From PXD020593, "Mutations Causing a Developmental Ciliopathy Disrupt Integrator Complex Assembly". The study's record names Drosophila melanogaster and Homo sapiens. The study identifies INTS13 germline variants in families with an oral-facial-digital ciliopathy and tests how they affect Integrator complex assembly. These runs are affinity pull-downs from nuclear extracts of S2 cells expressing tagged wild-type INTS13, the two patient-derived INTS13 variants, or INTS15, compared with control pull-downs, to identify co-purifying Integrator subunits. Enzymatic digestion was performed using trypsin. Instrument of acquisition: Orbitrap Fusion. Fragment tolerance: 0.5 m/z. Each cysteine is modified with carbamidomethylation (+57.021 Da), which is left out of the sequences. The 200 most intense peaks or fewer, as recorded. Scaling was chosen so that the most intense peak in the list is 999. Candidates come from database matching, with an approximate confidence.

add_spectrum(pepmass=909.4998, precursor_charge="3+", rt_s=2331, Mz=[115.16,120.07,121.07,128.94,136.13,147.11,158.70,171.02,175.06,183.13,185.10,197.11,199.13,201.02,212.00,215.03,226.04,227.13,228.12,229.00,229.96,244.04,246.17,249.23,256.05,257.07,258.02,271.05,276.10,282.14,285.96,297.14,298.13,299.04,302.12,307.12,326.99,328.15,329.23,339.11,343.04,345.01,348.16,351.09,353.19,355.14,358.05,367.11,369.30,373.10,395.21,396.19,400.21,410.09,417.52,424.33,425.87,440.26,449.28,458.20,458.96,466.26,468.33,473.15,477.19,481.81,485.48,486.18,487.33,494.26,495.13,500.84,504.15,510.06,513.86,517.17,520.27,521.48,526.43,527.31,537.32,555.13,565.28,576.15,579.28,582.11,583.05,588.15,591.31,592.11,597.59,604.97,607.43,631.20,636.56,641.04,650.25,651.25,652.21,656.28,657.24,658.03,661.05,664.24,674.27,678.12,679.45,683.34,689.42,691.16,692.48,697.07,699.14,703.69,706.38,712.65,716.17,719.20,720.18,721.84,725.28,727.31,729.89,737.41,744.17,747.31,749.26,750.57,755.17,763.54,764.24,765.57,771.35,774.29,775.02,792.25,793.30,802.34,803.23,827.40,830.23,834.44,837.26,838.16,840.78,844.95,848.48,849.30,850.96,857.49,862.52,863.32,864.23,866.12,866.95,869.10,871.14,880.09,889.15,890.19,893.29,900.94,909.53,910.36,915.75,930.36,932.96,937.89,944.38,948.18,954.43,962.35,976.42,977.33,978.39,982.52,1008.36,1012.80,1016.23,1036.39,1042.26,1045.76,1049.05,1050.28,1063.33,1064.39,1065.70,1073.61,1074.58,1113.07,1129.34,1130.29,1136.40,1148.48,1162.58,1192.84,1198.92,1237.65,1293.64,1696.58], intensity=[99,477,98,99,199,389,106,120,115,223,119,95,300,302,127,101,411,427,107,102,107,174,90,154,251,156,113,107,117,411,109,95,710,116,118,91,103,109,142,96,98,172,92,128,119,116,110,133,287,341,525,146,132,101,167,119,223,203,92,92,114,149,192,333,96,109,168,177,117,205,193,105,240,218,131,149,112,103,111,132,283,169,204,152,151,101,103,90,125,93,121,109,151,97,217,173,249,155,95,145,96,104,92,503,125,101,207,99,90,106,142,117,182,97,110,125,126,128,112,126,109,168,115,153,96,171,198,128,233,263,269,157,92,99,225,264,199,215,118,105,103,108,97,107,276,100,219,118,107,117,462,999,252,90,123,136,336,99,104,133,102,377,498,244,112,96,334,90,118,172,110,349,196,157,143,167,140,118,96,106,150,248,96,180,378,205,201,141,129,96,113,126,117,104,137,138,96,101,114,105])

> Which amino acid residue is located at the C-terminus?
The residue is lysine (K).

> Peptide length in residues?
It contains 25 residues.

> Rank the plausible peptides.
ILAAPLALVPQFLSTQSLAQCEVEK (99%)

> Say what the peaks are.
120.07	F immonium
147.11	y1+
199.13	a2+
227.13	b2+
276.10	y2+
298.13	b3+
466.26	b5+
486.18	y4-H2O+
504.15	y4+
579.28	b6+
664.24	y5+
763.54	b8+
774.29	y6-H2O+
792.25	y6+
862.52	b9+
863.32	y7+
864.23	y7+ isotope
932.96	y16++ or b18++
976.42	y8+
982.52	y17++
1063.33	y9+
1064.39	y9+ isotope

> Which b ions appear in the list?
b2, b3, b5, b6, b8 and b9.

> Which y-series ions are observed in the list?
y1, y2, y4, y5, y6, y7, y8, y9 and y17.

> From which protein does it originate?
RE07060p (Q4QQC1, Drosophila melanogaster), residues 472 to 496 (shared; other genes: 1).

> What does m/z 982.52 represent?
That peak, m/z 982.52, is y17++: the last 17 residues (VPQFLSTQSLAQCEVEK), charge 2+.